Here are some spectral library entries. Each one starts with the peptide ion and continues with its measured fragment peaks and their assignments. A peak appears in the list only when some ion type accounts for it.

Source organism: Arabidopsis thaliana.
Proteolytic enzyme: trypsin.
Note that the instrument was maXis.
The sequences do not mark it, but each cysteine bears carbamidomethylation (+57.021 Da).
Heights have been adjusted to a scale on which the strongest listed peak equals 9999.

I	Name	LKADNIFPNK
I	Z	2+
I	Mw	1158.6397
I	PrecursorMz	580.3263
mz,RelativeIntensity,assignment
261.154,1116,y2
301.113,1452,internal ADN
341.177,1933,y3-17
358.207,9999,y3
414.198,1571,internal ADNI
488.248,1356,y4-17
505.273,2841,y4
524.282,1269,b5-18
525.266,1349,b5-17
732.407,2328,y6
918.466,2824,y8
Reliability: 0.99